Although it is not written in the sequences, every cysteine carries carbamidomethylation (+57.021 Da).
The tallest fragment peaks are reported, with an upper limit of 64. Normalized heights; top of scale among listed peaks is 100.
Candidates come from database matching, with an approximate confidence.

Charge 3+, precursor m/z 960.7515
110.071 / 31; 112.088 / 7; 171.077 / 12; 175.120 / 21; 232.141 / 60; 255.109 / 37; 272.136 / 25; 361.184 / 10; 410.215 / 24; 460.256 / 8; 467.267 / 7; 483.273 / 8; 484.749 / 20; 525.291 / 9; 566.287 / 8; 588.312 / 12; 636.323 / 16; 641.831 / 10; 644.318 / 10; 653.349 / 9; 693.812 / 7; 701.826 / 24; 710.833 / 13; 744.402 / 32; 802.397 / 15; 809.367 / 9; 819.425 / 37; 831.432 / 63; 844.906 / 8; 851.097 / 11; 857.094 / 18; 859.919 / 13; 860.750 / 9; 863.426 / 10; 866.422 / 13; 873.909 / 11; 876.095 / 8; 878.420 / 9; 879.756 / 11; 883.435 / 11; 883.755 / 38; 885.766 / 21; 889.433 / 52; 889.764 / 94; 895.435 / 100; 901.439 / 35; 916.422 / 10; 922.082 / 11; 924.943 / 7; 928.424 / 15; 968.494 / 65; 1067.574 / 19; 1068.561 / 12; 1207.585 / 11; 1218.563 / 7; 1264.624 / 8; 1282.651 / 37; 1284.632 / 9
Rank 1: DRPRQPS(+79.97)PSQS(+79.97)SDSQVHSGVQVEGR
Assignment confidence: very low, 35%
Alternatives: DRPRQPS(+79.97)PSQSS(+79.97)DSQVHSGVQVEGR - very low, 35%; DRPRQPS(+79.97)PSQSSDS(+79.97)QVHSGVQVEGR - very low, 20%; DRPRQPS(+79.97)PS(+79.97)QSSDSQVHSGVQVEGR - very low, 5%
What each peak is under the best match:
ion	m/z
y9	968.494
y8	831.432
y2	232.141
b2-NH3	255.109
b7-H3PO4	819.425
y12	1282.651
y7	744.402
imm. H	110.071
b2	272.136
b7-H3PO4^2	410.215
y1	175.120
y9^2	484.749
b5-NH3	636.323
y5	588.312
y3	361.184
y12^2	641.831
b5	653.349
b4	525.291
y4	460.256
b10-H3PO4^2	566.287
imm. R-NH3	112.088

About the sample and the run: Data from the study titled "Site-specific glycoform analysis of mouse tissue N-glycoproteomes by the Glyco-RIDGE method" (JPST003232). Species: Mus musculus. Tissue proteins digested, glycopeptides enriched and desialylated (sialidase), optionally fractionated on ODS; analysed on monolithic column nanoLC with LTQ Orbitrap Velos, data-dependent HCD. Sample conditions: material: stomach. Digestion was done with trypsin. Mass spectrometer used: LTQ Orbitrap Velos.